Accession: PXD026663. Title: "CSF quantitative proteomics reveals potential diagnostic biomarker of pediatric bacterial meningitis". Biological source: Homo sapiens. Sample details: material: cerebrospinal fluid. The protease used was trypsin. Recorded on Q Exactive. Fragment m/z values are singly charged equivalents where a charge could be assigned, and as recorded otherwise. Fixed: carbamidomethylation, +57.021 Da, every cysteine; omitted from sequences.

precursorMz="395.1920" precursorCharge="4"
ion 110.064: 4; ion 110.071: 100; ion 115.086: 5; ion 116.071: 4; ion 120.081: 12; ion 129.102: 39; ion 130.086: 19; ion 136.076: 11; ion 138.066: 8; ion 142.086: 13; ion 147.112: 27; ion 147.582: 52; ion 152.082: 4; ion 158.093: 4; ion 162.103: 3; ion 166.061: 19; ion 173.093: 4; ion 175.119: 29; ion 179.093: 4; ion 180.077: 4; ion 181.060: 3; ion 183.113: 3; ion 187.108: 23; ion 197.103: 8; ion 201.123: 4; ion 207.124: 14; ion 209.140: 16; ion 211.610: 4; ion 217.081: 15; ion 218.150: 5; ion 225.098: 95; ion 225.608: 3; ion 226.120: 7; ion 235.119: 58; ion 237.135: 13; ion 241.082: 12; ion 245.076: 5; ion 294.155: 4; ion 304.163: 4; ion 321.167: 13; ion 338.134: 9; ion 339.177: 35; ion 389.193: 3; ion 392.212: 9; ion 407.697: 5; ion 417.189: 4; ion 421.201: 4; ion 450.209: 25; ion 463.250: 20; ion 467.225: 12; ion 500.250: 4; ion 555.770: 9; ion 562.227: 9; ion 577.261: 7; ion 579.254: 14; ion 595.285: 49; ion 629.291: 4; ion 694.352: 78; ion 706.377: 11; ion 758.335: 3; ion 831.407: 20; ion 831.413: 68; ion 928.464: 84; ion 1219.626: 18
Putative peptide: HSPQEAPHVQYER (0.99)
Mass error: +0.4 ppm
Bonds covered: 10 of 12
Taxon: Homo sapiens
Precursor neutral mass: 1576.739 Da
Ions assigned:
ion 110.064: 4 <?>; ion 110.071: 100 <imm(H)>; ion 115.086: 5 <?>; ion 116.071: 4 <?>; ion 120.081: 12 <?>; ion 129.102: 39 <?>; ion 130.086: 19 <?>; ion 136.076: 11 <imm(Y)>; ion 138.066: 8 <?>; ion 142.086: 13 <?>; ion 147.112: 27 <?>; ion 147.582: 52 <?>; ion 152.082: 4 <?>; ion 158.093: 4 <y1-NH3+>; ion 162.103: 3 <?>; ion 166.061: 19 <?>; ion 173.093: 4 <?>; ion 175.119: 29 <y1+>; ion 179.093: 4 <?>; ion 180.077: 4 <?>; ion 181.060: 3 <?>; ion 183.113: 3 <?>; ion 187.108: 23 <?>; ion 197.103: 8 <a2+>; ion 201.123: 4 <?>; ion 207.124: 14 <internal-PH-CO>; ion 209.140: 16 <internal-HV-CO>; ion 211.610: 4 <?>; ion 217.081: 15 <?>; ion 218.150: 5 <?>; ion 225.098: 95 <b2+>; ion 225.608: 3 <b4++>; ion 226.120: 7 <internal-PQ>; ion 235.119: 58 <internal-PH>; ion 237.135: 13 <internal-HV>; ion 241.082: 12 <?>; ion 245.076: 5 <?>; ion 294.155: 4 <a3+>; ion 304.163: 4 <y2+>; ion 321.167: 13 <?>; ion 338.134: 9 <?>; ion 339.177: 35 <?>; ion 389.193: 3 <?>; ion 392.212: 9 <?>; ion 407.697: 5 <y6-NH3++>; ion 417.189: 4 <?>; ion 421.201: 4 <?>; ion 450.209: 25 <b4+>; ion 463.250: 20 <?>; ion 467.225: 12 <y3+>; ion 500.250: 4 <y8++>; ion 555.770: 9 <y9-H2O++>; ion 562.227: 9 <b5-NH3+>; ion 577.261: 7 <?>; ion 579.254: 14 <b5+>; ion 595.285: 49 <y4+>; ion 629.291: 4 <b11-NH3++>; ion 694.352: 78 <y5+>; ion 706.377: 11 <?>; ion 758.335: 3 <?>; ion 831.407: 20 <?>; ion 831.413: 68 <y6+>; ion 928.464: 84 <y7+>; ion 1219.626: 18 <?>